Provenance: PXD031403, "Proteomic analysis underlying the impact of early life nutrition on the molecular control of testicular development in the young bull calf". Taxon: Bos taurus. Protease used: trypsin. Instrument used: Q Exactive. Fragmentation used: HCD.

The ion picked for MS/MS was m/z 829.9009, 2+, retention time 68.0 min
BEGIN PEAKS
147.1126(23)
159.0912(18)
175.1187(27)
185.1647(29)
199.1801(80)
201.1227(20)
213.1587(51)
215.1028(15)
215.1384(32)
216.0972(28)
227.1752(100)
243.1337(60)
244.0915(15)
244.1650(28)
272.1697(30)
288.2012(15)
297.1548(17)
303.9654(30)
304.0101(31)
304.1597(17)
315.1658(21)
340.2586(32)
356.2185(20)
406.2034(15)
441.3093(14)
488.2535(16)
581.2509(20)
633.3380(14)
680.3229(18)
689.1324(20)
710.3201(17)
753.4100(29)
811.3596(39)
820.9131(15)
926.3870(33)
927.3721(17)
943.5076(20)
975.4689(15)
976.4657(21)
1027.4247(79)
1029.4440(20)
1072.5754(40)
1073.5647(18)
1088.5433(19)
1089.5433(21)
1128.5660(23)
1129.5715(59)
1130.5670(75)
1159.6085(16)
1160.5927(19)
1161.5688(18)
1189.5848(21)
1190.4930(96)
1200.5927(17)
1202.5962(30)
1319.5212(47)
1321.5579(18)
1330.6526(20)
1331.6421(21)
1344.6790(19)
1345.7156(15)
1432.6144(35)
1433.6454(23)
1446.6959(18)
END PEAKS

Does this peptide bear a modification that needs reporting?
None to report.

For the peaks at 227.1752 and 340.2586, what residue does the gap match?
The residue matching the gap of 113.0834 is leucine or isoleucine (L/I), residue mass 113.0841.

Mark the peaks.
b2	227.1752
y9	1190.4930
a2	199.1801
y8	1027.4247
y10	1319.5212
y6	811.3596
y11	1432.6144
y7	926.3870
b3	340.2586
y1	175.1187
internal-LLE	356.2185
y5	710.3201
y2	304.1597

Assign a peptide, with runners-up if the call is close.
LLLEYTDTNYEER 0.99